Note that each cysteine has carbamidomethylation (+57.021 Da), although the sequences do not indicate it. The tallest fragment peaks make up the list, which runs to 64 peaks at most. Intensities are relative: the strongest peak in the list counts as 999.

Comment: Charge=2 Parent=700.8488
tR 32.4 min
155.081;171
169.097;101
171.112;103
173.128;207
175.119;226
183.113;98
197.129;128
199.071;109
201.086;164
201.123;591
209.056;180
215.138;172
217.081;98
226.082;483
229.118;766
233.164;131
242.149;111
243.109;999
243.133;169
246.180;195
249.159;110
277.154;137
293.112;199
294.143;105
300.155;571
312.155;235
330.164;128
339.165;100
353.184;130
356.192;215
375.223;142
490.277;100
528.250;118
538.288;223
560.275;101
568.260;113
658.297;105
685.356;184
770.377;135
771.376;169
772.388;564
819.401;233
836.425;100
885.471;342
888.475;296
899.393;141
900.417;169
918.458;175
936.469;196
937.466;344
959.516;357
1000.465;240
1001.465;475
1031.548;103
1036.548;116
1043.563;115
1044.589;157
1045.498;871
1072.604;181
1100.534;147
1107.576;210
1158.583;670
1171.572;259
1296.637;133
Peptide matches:
1. NQICLSFYEVK (99%)
PTMs: only the fixed ones
Share of listed intensity explained: 33%
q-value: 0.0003
Order not fixed by the main ion series: N1-Q2, V10-K11
Assigned peaks:
246.18 → y2
375.22 → y3
538.29 → y4
685.36 → y5
772.39 → y6
885.47 → y7
1045.50 → y8
1158.58 → y9
243.11 → b2
356.19 → b3
226.08 → b2-NH3
339.17 → b3-NH3

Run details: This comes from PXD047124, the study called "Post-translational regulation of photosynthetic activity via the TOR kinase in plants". The sample was obtained from Nicotiana benthamiana. Proteolysis: trypsin. The peptide ions were fragmented by HCD; the mass spectrometer was Q Exactive.